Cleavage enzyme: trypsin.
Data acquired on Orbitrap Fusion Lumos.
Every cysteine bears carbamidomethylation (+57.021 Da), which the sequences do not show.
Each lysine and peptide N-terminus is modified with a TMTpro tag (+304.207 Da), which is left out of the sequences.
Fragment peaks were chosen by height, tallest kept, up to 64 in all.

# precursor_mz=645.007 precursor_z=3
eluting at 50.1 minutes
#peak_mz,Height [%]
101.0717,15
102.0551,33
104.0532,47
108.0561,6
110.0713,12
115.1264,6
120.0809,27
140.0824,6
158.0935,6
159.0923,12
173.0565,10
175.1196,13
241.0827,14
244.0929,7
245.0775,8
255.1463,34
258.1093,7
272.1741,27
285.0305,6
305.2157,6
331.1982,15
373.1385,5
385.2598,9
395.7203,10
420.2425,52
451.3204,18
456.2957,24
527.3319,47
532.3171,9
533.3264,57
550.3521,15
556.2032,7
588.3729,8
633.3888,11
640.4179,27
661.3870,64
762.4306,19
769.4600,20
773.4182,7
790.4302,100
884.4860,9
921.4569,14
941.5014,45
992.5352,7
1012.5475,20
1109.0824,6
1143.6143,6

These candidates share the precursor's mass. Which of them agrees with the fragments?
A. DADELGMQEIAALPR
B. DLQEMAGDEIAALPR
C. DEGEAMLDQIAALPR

B, that is, DLQEMAGDEIAALPR. Series b and y, matched ions: 8 for A, 14 for B and 7 for C.

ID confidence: 0.99
Peak assignments: Imm-Q (101.0717); Imm-E (102.0551); Imm-M (104.0532); y1-NH3 (158.0935); int(GD) (173.0565); y1 (175.1196); int(AGD) (244.0929); int(DE) (245.0775); y2-NH3 (255.1463); int(QE) (258.1093); y2 (272.1741); whole tag (305.2157); int(AGDE) (373.1385); y3 (385.2598); b1 (420.2425); y4 (456.2957); y5 (527.3319); b2 (533.3264); a3 (633.3888); y6 (640.4179); b3 (661.3870); a4 (762.4306); y7 (769.4600); b4 (790.4302); y8 (884.4860); y9 (941.5014); y10 (1012.5475)